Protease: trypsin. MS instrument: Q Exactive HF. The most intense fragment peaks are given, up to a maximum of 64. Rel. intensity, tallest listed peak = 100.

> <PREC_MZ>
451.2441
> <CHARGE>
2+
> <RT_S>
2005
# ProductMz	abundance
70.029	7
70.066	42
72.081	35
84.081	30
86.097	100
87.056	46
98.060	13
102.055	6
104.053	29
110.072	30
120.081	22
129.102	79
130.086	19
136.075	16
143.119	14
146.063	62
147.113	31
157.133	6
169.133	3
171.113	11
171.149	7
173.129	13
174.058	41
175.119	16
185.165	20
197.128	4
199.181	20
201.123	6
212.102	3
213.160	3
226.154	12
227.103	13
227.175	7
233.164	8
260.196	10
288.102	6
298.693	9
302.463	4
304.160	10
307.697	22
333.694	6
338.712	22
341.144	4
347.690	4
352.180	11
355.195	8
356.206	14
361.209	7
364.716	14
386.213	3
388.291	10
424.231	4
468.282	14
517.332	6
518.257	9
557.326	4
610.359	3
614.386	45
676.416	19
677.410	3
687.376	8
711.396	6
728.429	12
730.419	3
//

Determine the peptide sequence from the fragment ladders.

With m/z 451.2441 and charge 2+, the precursor has a neutral mass of 900.474 Da.

y series, reading in from the C-terminus, initial value water plus a proton (19.018):
y1 147.113: +128.095 = K
y2 260.196: +113.083 = L/I
y3 388.291: +128.095 = K
y4 517.332: +129.041 = E
y5 614.386: +97.054 = P
y6 728.429: +114.043 = N
Going from the last y ion to the whole peptide (MH+): 173.05 = M with the terminal +42.01

b ions in order from the N-terminus, measured from a proton (1.007):
b1 174.058: +173.051 = M with the terminal +42.01
b2 288.102: +114.044 = N

The match is the peptide (ac)-MNPEKLK. Its calculated mass is 900.474 Da. The steps do not tell L from I, so the letters chosen there are not shown by the ladders.

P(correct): 0.99
Labelled peaks:
y1: 147.113
y2: 260.196
y3: 388.291
y4: 517.332
y5: 614.386
y5^2+: 307.697
y6: 728.429
y6^2+: 364.716
b1: 174.058
b2: 288.102
y1-18: 129.102
y1-17: 130.086
y5-18^2+: 298.693
y6-17: 711.396
y6-17^2+: 356.206
a1: 146.063
NP internal: 212.102
PE internal: 227.103
NPE internal: 341.144
PEK internal: 355.195
PEKL internal: 468.282
Imm-P: 70.066
Imm-K-17: 84.081
Imm-L/I: 86.097
Imm-N: 87.056
Imm-E: 102.055
Imm-M: 104.053